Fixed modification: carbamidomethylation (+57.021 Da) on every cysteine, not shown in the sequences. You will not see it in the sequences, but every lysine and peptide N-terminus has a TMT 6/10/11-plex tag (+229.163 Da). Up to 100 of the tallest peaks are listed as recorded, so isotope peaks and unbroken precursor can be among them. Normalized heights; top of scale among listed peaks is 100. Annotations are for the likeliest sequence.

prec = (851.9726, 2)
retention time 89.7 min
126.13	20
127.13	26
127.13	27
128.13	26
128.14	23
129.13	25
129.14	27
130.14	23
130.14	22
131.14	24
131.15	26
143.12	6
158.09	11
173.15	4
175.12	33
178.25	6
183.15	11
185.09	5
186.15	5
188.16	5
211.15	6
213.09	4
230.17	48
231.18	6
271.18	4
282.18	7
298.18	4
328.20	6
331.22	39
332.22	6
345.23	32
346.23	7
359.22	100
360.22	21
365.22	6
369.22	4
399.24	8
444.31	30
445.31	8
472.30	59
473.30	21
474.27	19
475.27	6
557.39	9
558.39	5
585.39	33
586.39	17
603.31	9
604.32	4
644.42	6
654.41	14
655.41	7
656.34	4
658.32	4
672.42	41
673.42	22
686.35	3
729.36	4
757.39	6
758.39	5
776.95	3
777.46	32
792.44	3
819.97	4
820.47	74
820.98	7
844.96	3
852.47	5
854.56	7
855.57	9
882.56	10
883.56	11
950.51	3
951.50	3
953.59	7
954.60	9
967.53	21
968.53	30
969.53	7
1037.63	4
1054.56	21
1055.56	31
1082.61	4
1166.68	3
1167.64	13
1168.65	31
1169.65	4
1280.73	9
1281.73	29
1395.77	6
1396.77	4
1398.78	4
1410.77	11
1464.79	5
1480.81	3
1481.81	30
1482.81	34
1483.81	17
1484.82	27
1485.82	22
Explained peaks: y1 +R at 175.12 | y3 +GL at 345.23 | y4 +E at 474.27 | y5 +E at 603.31 | b1 +E at 359.22 | b2 +I at 472.30 | b3 +I at 585.39 | b4 +S at 672.42 | b6 +PI at 882.56 | b7 +A at 953.59 | y1-NH3 at 158.09 | y2-NH3 at 271.18 | y3-NH3 at 328.20 | y6-CH4SO at 686.35 | y7-CH4SO at 757.39 | y9-CH4SO at 967.53 | y10-CH4SO at 1054.56 | y11-CH4SO at 1167.64 | y12-CH4SO at 1280.73 | b4-H2O at 654.41 | a1 at 331.22 | a2 at 444.31 | a3 at 557.39 | a4 at 644.42 | a6 at 854.56 | precursor-CH4SO 2+ at 819.97 | internal PIA at 282.18 | internal ISP at 298.18 | internal SPIA at 369.22 | cleaved tag at 230.17 | tag reporter at 126.13 | tag reporter at 127.13 | tag reporter at 127.13 | tag reporter at 128.13 | tag reporter at 128.14 | tag reporter at 129.13 | tag reporter at 129.14 | tag reporter at 130.14 | tag reporter at 130.14 | tag reporter at 131.14 | tag reporter at 131.15 | cleaved tag M+1 at 231.18 | a1 M+1 at 332.22 | y3 M+1 at 346.23 | b1 M+1 at 360.22 | a2 M+1 at 445.31 | b2 M+1 at 473.30 | y4 M+1 at 475.27 | a3 M+1 at 558.39 | b3 M+1 at 586.39 | y5 M+1 at 604.32 | b4-H2O M+1 at 655.41 | b4 M+1 at 673.42 | y7-CH4SO M+1 at 758.39 | b6 M+1 at 883.56
Call: EIISPIAM[Oxidation]EEGLR
Probability: 99%
Chemical formula: C71[13C]4H128N17[15N]O24S; Explained intensity: 66%; Bond coverage: 10 of 12; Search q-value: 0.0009; Organism: Desulfitobacterium hafniense; Observed mass: 1701.931 Da; Specificity: one end was not made by the enzyme; Stretches of unproven order: P5-I6, G11-L12

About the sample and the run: Sampled organism(s): Desulfitobacterium hafniense DCB-2. Conditions of this sample: strain: DCB-2; material: cells; extract: OFF-Gel peptide fraction; fraction: 01. Proteins were proteolysed with trypsin. How were the spectra acquired? On Orbitrap Fusion Lumos, using HCD.